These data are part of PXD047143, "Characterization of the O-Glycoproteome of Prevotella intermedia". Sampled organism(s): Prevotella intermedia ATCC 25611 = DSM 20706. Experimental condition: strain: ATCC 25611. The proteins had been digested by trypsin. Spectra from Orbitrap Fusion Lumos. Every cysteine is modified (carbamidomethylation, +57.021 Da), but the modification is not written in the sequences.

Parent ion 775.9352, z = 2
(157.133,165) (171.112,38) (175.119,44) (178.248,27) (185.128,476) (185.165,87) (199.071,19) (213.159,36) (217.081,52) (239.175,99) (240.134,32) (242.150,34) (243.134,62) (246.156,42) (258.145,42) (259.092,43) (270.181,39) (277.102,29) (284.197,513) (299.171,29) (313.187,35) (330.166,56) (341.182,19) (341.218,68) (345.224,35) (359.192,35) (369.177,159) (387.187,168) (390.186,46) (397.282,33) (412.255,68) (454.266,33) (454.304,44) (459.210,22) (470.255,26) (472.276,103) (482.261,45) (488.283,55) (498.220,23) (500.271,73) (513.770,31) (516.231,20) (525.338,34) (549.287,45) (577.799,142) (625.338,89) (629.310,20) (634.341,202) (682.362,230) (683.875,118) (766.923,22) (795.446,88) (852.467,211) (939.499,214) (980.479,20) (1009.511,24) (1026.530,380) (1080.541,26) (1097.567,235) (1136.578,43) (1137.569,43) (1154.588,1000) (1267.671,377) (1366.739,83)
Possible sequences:
1. AIVIGASSGIGHE(me)VAR | probable
Formula: C67H115N21O21 | Mass error: -1.2 ppm | Explained intensity: 82% | Bonds covered: 14 of 15 | Precursor neutral mass: 1549.856 Da
Peak labels: 157.133 -> a2; 171.112 -> IG internal; 175.119 -> y1; 185.128 -> b2; 185.165 -> IV-CO internal; 213.159 -> IV internal; 240.134 -> SGI-H2O internal; 242.150 -> IGA internal; 243.134 -> E(me)V internal; 246.156 -> y2; 258.145 -> SGI internal; 270.181 -> VIG internal; 284.197 -> b3; 341.218 -> VIGA internal; 345.224 -> y3; 397.282 -> b4; 454.304 -> b5; 470.255 -> y9 2+; 488.283 -> y4; 513.770 -> y10 2+; 525.338 -> b6; 549.287 -> y11 2+; 577.799 -> y12 2+; 625.338 -> y5; 634.341 -> y13 2+; 682.362 -> y6; 683.875 -> y14 2+; 766.923 -> precursor-H2O 2+; 795.446 -> y7; 852.467 -> y8; 939.499 -> y9; 1009.511 -> y10-NH3; 1026.530 -> y10; 1080.541 -> y11-NH3; 1097.567 -> y11; 1136.578 -> y12-H2O; 1137.569 -> y12-NH3; 1154.588 -> y12; 1267.671 -> y13; 1366.739 -> y14